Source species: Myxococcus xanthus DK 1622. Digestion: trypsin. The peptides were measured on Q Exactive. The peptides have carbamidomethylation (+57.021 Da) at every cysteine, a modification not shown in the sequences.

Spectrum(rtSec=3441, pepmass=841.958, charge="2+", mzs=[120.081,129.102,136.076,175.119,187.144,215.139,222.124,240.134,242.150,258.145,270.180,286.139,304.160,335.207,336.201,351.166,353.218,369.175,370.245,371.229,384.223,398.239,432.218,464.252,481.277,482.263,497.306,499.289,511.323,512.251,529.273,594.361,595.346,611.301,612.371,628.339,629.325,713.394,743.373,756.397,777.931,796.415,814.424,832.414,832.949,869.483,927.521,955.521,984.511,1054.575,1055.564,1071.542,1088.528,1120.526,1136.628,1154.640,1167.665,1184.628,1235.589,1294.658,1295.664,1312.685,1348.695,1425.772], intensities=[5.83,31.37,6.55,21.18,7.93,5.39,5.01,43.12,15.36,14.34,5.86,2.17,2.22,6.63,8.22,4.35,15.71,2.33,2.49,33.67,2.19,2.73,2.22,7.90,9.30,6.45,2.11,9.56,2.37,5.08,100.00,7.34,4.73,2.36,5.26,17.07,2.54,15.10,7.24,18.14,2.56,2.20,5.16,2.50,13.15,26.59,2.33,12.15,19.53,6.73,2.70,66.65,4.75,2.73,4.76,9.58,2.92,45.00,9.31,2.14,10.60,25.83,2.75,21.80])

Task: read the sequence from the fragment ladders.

With m/z 841.958 and charge 2+, the precursor has a neutral mass of 1681.901 Da.

Series: y; read from: C-terminus; start: water plus a proton (19.018):
y1 175.119: +156.101 = R
y2 304.160: +129.041 = E
y(n) 432.218: +128.058 = a gap that could be Q, or A + G
y(n) 529.273: +97.055 = P
y(n) 628.339: +99.066 = V
y(n) 756.397: +128.058 = Q
y(n) 869.483: +113.086 = L/I
y(n) 984.511: +115.028 = D
y(n) 1071.542: +87.031 = S
y(n) 1184.628: +113.086 = L/I
y(n) 1312.685: +128.057 = Q
y(n) 1425.772: +113.087 = L/I
From the last y ion up to MH+: 257.14 = a gap that could be E + K, or R + T

b ladder, starting at 1.007 for a proton, read from the N-terminus:
b2 258.145: +257.138 = a gap that could be E + K, or R + T
b3 371.229: +113.084 = L/I
b4 499.289: +128.060 = Q
b5 612.371: +113.082 = L/I
b7 814.424: +202.053 = a gap that could be D + S
b8 927.521: +113.097 = L/I
b9 1055.564: +128.043 = Q
b10 1154.640: +99.076 = V

Result: {257.138}LQLSDLQVP{128.058}ER, incomplete where a mass is shown. Leu and Ile weigh the same, so both are written L.

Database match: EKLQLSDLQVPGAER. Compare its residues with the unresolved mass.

- EK: calculated 257.138, observed 257.138
- GA: calculated 128.059, observed 128.058
Its calculated mass is 1681.900 Da, and the precursor gives 1681.901.

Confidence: confident, 99%
Peak annotations: 175.119: y1, 304.160: y2, 432.218: y4, 529.273: y5, 628.339: y6, 756.397: y7, 869.483: y8, 984.511: y9, 1071.542: y10, 1184.628: y11, 1312.685: y12, 1425.772: y13, 713.394: y13^2, 258.145: b2, 371.229: b3, 499.289: b4, 612.371: b5, 814.424: b7, 927.521: b8, 1055.564: b9, 1154.640: b10, 512.251: y5-NH3, 1294.658: y12-H2O, 1295.664: y12-NH3, 240.134: b2-H2O, 353.218: b3-H2O, 481.277: b4-H2O, 482.263: b4-NH3, 594.361: b5-H2O, 595.346: b5-NH3, 796.415: b7-H2O, 1136.628: b10-H2O, 832.949: p-H2O^2, 242.150: internal-LQ, 370.245: internal-KLQ